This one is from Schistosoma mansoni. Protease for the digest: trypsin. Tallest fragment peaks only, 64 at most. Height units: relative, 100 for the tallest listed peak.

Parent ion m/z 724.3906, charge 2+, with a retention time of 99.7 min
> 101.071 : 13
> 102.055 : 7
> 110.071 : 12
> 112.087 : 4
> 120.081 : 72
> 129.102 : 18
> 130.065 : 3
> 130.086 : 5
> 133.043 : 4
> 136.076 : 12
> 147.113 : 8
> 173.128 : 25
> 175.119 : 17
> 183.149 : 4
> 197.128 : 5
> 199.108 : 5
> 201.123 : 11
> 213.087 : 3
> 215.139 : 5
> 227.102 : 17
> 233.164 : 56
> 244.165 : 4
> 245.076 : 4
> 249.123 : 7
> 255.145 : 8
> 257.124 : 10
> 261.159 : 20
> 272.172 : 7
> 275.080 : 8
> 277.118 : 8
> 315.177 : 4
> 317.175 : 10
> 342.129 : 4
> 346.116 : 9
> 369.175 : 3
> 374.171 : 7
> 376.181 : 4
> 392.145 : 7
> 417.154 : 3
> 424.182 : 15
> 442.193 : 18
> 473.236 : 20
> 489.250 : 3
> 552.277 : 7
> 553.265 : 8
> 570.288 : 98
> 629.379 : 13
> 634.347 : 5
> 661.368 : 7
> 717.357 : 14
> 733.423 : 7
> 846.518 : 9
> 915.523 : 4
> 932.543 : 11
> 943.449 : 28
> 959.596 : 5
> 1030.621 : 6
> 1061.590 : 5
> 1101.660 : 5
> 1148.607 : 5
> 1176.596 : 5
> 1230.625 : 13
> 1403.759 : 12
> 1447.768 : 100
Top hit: TVGEEFRPFIPR
Certainty: 0.99
Modified residues: none
Calculated monoisotopic mass: 1446.7619 Da
Precursor error: +3.2 ppm
Bonds covered: 6 of 11
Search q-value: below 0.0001
Protein match: Protein RER1 (G4VBM7)
Protein positions: 101-112
Peak identities: 175.12 y1 +R, 272.17 y2 +P, 629.38 y5 +PFI, 932.54 y7 +FR, 1061.59 y8 +E, 201.12 b2 +TV, 1176.60 b10, 255.15 y2-NH3, 915.52 y7-NH3, 1230.63 y10-NH3, 369.18 b4-H2O, 173.13 a2, 1148.61 a10, 1447.77 prec, 102.06 imm(E), 112.09 imm(R-NH3), 120.08 imm(F)
Further peaks fit a co-eluting peptide: LFEDPEFPPNDK/2 at m/z 724.34, with 147.11 y1, 261.16 b2, 376.18 y3, 473.24 y4, 570.29 y5, 717.36 y6, 943.45 y8